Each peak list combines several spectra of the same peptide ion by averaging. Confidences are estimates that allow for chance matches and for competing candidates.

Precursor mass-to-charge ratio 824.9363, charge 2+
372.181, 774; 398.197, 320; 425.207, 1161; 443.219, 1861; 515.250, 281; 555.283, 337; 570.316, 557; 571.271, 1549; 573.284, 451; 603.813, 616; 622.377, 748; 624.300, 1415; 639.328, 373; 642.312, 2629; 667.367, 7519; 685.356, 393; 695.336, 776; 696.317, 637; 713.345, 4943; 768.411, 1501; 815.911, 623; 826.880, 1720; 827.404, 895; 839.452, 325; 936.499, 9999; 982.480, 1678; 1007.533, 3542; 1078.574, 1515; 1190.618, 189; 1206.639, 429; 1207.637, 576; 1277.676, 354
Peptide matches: {"ASAAAAQAAPATPPPATGK": "99%"}
Modifications: none; Calculated monoisotopic mass: 1647.8580 Da; Cleavages seen: 9 of 18; Order not shown by the fragments: A1-A5, P14-K19
Peaks accounted for: 372.181 -> b5, 425.207 -> b6-H2O, 443.219 -> b6, 570.316 -> y6, 571.271 -> b7, 603.813 -> y13^2, 624.300 -> b8-H2O, 639.328 -> y14^2, 642.312 -> b8, 667.367 -> y7, 685.356 -> a9, 695.336 -> b9-H2O, 696.317 -> b9-NH3, 713.345 -> b9, 768.411 -> y8, 815.911 -> p-H2O^2, 839.452 -> y9, 936.499 -> y10, 982.480 -> b12, 1007.533 -> y11, 1078.574 -> y12, 1206.639 -> y13, 1207.637 -> y13+i, 1277.676 -> y14

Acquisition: organism=Zea mays. Method used for fragmentation: CID.